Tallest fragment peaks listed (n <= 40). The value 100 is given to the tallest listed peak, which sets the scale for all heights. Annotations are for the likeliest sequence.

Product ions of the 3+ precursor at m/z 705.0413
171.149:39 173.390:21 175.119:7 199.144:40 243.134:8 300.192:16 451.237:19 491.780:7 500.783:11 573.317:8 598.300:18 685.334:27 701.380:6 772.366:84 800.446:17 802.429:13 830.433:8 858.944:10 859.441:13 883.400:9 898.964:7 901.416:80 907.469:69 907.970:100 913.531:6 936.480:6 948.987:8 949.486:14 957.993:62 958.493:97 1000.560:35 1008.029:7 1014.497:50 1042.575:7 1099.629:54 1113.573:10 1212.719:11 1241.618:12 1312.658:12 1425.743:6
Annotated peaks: 175.119 y1, 451.237 y3, 598.300 y4, 685.334 y5, 772.366 y6, 901.416 y7, 1014.497 y8, 1113.573 y9, 1241.618 y11, 1312.658 y12, 1425.743 y13, 830.433 y15++, 858.944 y16++, 907.469 y17++, 957.993 y18++, 199.144 b2, 300.192 b3, 1000.560 b11, 500.783 b11++, 1099.629 b12, 1212.719 b13, 883.400 y7-H2O, 898.964 y17-NH3++, 948.987 y18-H2O++, 949.486 y18-NH3++, 491.780 b11-H2O++, 171.149 a2, 243.134 internal-LE, 573.317 internal-PGPHLA, 859.441 y16++ isotope, 907.970 y17++ isotope, 958.493 y18++ isotope
Top hit: VVTPGPHLAGAVLESSFFER - 99%
Modified residues: none; Molecular formula: C97H149N25O28; Mass error: +0.8 ppm; Share of listed intensity explained: 92%; Backbone bonds with an ion: 15 of 19; Precursor neutral mass: 2112.102 Da; Specificity: one end was not made by the enzyme; Residues the ladder does not order: P6-H7, G10-A11, F18-E19

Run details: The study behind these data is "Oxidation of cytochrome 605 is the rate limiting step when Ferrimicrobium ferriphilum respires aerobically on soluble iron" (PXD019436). Sampled organism(s): Ferrimicrobium acidiphilum DSM 19497. Experimental condition: run type: fraction series; strain: DSM 19497; material: cells; fraction: basic reverse phase fraction 02. Proteins were proteolysed with trypsin. The fragmentation method was HCD, and the measurements were made on Orbitrap Fusion.